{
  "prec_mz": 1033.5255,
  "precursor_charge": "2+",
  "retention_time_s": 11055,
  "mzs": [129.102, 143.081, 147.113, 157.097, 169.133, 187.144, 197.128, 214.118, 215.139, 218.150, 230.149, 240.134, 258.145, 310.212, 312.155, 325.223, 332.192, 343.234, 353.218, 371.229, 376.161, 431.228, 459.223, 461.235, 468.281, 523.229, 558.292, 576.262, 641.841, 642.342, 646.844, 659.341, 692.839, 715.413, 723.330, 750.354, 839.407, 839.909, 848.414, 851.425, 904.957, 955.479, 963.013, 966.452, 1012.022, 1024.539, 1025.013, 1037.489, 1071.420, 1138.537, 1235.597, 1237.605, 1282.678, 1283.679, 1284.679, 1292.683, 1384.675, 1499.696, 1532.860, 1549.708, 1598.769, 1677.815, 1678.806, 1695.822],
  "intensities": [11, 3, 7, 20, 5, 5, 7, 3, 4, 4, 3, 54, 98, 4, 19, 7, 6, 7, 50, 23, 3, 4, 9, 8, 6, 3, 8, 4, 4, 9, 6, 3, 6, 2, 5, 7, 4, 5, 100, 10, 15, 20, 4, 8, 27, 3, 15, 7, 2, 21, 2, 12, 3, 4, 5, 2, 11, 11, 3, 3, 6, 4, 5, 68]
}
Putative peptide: (carb)-ITLPVDFVTADKFDENAK (confidence 0.99)
Elemental formula: C93H144N22O31
Calculated mass: 2065.0368 Da
Share of listed intensity explained: 87%
Backbone bonds with an ion: 17 of 17
Organism: Homo sapiens
Observed mass: 2065.036 Da
Order not fixed by the main ion series: none
Fragment ions:
- y1, 147.113
- y2, 218.150
- y3, 332.192
- y4, 461.235
- y5, 576.262
- y6, 723.330
- y7, 851.425
- y8, 966.452
- y9, 1037.489
- y10, 1138.537
- y11, 1237.605
- y12, 1384.675
- y12++, 692.839
- y13, 1499.696
- y13++, 750.354
- y14, 1598.769
- y15, 1695.822
- y15++, 848.414
- y16++, 904.957
- y17++, 955.479
- b1, 157.097
- b2, 258.145
- b3, 371.229
- b4, 468.281
- y15-H2O, 1677.815
- y15-NH3, 1678.806
- y15-H2O++, 839.407
- y15-NH3++, 839.909
- b2-H2O, 240.134
- b3-H2O, 353.218
- a1, 129.102
- a2, 230.149
- a3, 343.234
- precursor-NH3++, 1025.013
- internal PV-CO, 169.133
- internal TL-CO, 187.144
- internal PV, 197.128
- internal TL, 215.139
- internal LPV, 310.212
- internal PVD, 312.155
- internal PVDF, 459.223
- internal PVDFV, 558.292
- internal PVDFVT, 659.341

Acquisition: Source organism: Homo sapiens. Sample conditions: material: cells; strain: 143B.TK- and its rho0 derivative (mixed); method: SILAC labelling, Q Exactive; silac mix: rho0 cells versus parental 143B.TK- cells. Protease used: trypsin. Ions fragmented via HCD.